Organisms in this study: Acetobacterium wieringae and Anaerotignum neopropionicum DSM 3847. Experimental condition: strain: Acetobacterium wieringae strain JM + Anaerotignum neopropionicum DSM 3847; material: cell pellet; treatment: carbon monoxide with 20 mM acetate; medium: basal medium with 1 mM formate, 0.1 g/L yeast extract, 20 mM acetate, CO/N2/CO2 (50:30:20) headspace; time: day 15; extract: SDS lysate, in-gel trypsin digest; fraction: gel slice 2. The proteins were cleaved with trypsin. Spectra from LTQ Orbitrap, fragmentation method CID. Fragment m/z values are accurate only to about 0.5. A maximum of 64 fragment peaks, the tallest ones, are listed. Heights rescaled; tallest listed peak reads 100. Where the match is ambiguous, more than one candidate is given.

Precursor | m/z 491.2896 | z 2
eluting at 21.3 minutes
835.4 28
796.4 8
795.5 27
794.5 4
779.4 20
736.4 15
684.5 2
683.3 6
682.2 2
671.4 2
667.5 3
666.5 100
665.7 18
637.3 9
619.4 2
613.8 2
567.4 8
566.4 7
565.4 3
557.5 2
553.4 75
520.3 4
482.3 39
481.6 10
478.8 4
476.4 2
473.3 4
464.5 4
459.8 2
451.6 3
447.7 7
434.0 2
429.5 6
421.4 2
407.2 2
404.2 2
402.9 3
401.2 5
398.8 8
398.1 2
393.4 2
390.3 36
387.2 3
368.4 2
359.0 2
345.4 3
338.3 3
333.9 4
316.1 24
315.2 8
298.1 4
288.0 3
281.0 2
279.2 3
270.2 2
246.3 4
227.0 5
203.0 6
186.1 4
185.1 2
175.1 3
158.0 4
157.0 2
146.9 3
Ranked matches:
1. SDIIAHVVK [confident, 99%]
Modifications: none | Calculated monoisotopic mass: 980.5655 Da | Matched intensity: 56% | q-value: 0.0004 | From protein: S-adenosylmethionine synthase (metK, A0A136WBY3) | Protein positions: 210-218
Fragment annotation: 175.1 = a(2), 203.0 = b(2), 298.1 = b(3)-H2O, 316.1 = b(3), 390.3 = y(7)^2+, 447.7 = y(8)^2+, 553.4 = y(5), 619.4 = b(6)-H2O, 637.3 = b(6), 666.5 = y(6), 667.5 = y(6) M+1, 736.4 = b(7), 779.4 = y(7), 835.4 = b(8)